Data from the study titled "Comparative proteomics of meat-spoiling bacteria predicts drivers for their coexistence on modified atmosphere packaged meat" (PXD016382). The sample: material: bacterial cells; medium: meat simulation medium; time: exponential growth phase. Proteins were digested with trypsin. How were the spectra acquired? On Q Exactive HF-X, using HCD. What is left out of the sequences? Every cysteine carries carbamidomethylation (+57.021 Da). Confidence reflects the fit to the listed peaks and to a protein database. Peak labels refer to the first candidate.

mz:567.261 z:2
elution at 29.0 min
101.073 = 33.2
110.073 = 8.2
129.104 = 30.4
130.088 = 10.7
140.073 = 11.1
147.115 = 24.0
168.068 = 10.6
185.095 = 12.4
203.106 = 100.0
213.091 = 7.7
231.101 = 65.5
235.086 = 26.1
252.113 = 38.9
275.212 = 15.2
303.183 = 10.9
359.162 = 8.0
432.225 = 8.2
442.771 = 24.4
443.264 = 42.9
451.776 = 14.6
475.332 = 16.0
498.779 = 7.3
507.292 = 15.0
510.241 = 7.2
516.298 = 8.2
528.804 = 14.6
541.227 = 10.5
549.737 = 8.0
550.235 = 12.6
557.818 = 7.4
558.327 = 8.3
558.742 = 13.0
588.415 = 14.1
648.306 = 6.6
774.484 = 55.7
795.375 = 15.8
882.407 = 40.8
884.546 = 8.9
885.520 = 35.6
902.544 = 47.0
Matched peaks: 303.18 is y2 +QR, 432.23 is y3 +E, 648.31 is y5 +TD, 795.38 is y6 +F, 882.41 is y7 +S, 510.24 is y8^2 +H, 252.11 is b2 +NH, 235.09 is b2-NH3, 558.74 is prec-NH3^2, 101.07 is imm(Q), 110.07 is imm(H)
Ranking:
1. NHSFTDEQR [0.99]
Mods: none | Monoisotopic mass: 1132.4897 Da | Share of listed intensity explained: 24% | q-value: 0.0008 | Protein match: Coproporphyrin III ferrochelatase (hemH, A0A2X0R689) | Precursor neutral mass: 1132.507 Da | Specificity: one end was not made by the enzyme | Order not shown by the fragments: T5-D6, Q8-R9